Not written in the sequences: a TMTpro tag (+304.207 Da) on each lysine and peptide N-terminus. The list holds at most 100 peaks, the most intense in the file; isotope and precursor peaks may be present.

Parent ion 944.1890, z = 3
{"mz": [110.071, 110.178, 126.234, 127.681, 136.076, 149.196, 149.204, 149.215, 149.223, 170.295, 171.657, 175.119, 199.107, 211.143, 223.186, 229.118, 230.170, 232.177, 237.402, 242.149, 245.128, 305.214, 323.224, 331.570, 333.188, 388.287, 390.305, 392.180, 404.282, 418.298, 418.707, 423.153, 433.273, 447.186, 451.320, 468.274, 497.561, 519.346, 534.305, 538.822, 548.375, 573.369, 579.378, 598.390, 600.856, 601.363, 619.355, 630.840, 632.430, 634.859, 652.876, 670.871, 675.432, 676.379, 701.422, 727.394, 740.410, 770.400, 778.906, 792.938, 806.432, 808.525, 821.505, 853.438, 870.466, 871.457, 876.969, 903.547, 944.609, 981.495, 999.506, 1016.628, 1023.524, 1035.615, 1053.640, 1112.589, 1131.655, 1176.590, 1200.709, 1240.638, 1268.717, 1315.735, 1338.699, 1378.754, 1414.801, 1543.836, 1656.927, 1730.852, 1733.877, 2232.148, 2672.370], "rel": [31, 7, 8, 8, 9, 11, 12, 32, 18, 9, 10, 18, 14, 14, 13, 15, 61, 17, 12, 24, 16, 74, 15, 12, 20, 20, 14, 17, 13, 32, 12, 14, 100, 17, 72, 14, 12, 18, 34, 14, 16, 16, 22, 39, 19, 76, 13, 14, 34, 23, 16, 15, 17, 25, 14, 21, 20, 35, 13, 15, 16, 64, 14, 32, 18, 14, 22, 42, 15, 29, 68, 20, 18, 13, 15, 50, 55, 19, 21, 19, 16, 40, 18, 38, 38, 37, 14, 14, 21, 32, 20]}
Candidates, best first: {"YSTNTQIQVLPEGGETPIFK": "almost certain, 99%"}
Modified residues: only the fixed ones
Chemical formula: C116[13C]14H206N26[15N]4O39
Mass error: +1.5 ppm
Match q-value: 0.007
From protein: Scinderin (Scin, Q60604)
Measured neutral mass: 2829.545 Da
Ions assigned:
305.214 tag ion
451.320 y1
999.506 b6
808.525 y4
1112.589 b7
598.390 y2
1378.754 y10
770.400 b4
853.438 b5-H2O
981.495 b6-H2O
1240.638 b8
468.274 b1
136.076 immonium Y

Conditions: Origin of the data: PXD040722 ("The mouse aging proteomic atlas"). Taxon: Mus musculus. The sample: strain: C57BL/6J; genotype: wild type; mixed in run: ages 6, 15, 24 and 30 months. Digestion of the proteins employed trypsin. Spectra from Orbitrap Fusion Lumos.